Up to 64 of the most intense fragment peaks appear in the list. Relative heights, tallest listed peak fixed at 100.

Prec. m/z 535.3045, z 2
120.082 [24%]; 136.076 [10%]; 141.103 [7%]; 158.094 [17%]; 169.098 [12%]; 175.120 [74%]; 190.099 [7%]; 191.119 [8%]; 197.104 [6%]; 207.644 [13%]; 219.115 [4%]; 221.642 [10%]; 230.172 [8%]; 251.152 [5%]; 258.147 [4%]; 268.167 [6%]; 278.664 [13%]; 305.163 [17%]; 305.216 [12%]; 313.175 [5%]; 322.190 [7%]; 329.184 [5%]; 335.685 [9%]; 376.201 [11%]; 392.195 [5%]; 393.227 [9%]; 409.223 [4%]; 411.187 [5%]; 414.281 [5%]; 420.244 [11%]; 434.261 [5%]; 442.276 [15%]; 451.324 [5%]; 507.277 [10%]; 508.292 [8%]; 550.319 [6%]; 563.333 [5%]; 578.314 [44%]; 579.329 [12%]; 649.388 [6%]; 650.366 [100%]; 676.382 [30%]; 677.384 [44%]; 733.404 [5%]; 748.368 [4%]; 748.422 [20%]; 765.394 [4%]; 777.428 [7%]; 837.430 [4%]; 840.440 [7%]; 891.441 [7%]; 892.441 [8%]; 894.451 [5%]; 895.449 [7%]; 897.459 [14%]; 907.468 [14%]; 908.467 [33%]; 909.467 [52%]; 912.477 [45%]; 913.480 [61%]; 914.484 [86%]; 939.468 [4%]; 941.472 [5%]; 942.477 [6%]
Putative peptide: [TMTpro]-DSAVAFR
ID confidence: very strong, 99%
Mods: a TMTpro tag on the N-terminus; Molecular formula: C41[13C]7H77N11[15N]2O14; Backbone bonds with an ion: 6 of 6; Precursor neutral mass: 1068.594 Da; Residues the ladder does not order: none
Fragment ions:
- imm F, 120.082
- y1-NH3, 158.094
- y1, 175.120
- internal SAV, 258.147
- y2-NH3, 305.163
- intact tag, 305.216
- y2, 322.190
- internal SAVA, 329.184
- y3-NH3, 376.201
- y3, 393.227
- b1, 420.244
- b2, 507.277
- a3, 550.319
- y5, 563.333
- b3, 578.314
- a4, 649.388
- y6, 650.366
- b4, 677.384
- b5, 748.422

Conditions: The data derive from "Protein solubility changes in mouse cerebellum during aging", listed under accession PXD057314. Sample species: Mus musculus. Sample details: run type: fraction series; material: cerebellum; fraction: 54. Digestion was done with trypsin. The instrument in this experiment was Orbitrap Exploris 480; ions were fragmented by HCD.